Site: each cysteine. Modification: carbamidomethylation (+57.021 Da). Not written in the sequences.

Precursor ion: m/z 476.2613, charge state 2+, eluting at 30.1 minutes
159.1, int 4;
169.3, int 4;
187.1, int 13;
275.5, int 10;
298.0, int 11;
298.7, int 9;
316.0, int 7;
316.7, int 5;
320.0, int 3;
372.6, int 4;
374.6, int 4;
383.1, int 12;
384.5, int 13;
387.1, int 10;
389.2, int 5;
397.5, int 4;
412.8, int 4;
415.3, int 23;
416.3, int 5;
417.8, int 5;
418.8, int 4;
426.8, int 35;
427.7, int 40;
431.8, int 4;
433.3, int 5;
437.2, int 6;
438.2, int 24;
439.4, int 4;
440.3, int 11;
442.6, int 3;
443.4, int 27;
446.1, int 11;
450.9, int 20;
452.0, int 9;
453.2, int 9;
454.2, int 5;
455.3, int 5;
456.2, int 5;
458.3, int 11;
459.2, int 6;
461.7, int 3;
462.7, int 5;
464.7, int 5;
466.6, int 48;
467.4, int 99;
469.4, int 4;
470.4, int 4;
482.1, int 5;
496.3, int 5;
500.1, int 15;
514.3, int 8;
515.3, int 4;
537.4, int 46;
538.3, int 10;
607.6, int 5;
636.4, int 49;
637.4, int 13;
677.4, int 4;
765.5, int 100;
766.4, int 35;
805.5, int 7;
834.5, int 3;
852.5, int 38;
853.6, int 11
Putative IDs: {"GEEVYVKK": 0.95}
Modifications: none
Formula: C43H70N10O14
Theoretical neutral mass: 950.5073 Da
Mass error: +0.8 ppm
Cleavages seen: 5 of 7
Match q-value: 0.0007
Organism: Mus musculus
Order taken from the database: G1-E2, Y5-V6
What each peak is: 159.1 [a2], 187.1 [b2], 298.0 [b3-H2O], 415.3 [b4], 416.3 [b4 isotope], 467.4 [precursor-H2O++], 537.4 [y4], 538.3 [y4 isotope], 636.4 [y5], 637.4 [y5 isotope], 677.4 [b6], 765.5 [y6], 766.4 [y6 isotope], 805.5 [b7]

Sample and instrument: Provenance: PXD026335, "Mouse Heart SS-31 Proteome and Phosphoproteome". organism=Mus musculus. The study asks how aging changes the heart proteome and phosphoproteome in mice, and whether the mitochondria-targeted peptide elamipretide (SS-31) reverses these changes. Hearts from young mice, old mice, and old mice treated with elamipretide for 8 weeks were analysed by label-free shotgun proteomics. Experimental condition: material: heart; extract: phosphopeptide enrichment (Fe-IMAC); method: LTQ Orbitrap Velos, CID ion trap MS/MS. Proteins were cut into peptides with trypsin. Fragmentation type: CID. Low-resolution MS/MS; allow 0.5 m/z on fragment masses.